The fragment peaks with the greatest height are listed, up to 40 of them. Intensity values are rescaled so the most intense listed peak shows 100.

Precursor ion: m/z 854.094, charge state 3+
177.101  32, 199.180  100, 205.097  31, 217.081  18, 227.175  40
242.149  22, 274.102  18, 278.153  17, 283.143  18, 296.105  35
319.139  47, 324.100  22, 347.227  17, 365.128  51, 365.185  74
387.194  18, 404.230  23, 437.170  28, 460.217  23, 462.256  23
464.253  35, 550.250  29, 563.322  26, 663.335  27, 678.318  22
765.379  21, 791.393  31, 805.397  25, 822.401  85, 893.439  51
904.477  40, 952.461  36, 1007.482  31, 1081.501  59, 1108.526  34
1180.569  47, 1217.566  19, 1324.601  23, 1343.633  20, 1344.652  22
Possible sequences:
1. LISGEYIGALAM(ox)SETNAGSDVVSMK isolated at M+1	90%
Cleavages seen: 13 of 24; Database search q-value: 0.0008; Neutral mass: 2559.260 Da (M+1 peak)
Ion assignments:
177.101  32 ?, 199.180  100 a2, 205.097  31 ?, 217.081  18 int. SE, 227.175  40 b2
242.149  22 int. IGA, 274.102  18 int. SGE, 278.153  17 y2, 283.143  18 ?, 296.105  35 ?
319.139  47 ?, 324.100  22 ?, 347.227  17 ?, 365.128  51 ?, 365.185  74 y3
387.194  18 ?, 404.230  23 ?, 437.170  28 ?, 460.217  23 ?, 462.256  23 ?
464.253  35 y4, 550.250  29 ?, 563.322  26 y5, 663.335  27 b6, 678.318  22 ?
765.379  21 y7, 791.393  31 ?, 805.397  25 ?, 822.401  85 y8, 893.439  51 y9
904.477  40 b9, 952.461  36 ?, 1007.482  31 y10, 1081.501  59 ?, 1108.526  34 y11
1180.569  47 ?, 1217.566  19 ?, 1324.601  23 y13, 1343.633  20 ?, 1344.652  22 ?

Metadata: The sample derives from Sus scrofa domesticus. Experimental condition: material: heart tissue (left ventricle); treatment: control (normobaric ventilation); extract: Triton X-100 insoluble pellet (myofilaments). The enzyme used for digestion was trypsin. The mass spectrometer used was Q Exactive, with HCD as the fragmentation method.